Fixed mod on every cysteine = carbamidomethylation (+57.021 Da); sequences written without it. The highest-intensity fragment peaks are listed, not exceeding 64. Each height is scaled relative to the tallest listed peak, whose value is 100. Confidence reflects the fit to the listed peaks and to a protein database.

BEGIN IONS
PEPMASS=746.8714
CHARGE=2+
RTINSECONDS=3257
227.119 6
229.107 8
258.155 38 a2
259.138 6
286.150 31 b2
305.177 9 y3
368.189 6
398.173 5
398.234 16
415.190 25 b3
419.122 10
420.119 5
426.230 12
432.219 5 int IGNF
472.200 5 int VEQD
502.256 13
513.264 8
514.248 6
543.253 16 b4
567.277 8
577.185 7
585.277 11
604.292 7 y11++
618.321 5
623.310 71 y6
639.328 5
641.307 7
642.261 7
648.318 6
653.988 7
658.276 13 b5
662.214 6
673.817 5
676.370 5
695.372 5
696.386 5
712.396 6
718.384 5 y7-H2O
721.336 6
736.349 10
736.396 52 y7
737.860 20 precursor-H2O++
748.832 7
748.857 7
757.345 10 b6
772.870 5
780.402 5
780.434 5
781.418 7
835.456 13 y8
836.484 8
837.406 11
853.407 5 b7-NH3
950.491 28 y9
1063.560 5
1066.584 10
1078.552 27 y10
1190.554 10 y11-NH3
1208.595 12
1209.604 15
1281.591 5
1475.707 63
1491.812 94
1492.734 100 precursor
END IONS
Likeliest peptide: WVEQDVIGNFSAK (0.99)
Modifications: none | Formula: C68H101N17O21 | Precursor error: -5.1 ppm | Matched intensity: 51% | Cleavages seen: 7 of 12 | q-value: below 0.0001 | Order taken from the database: W1-V2, G8-F10, S11-K13

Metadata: Proteolysis: trypsin.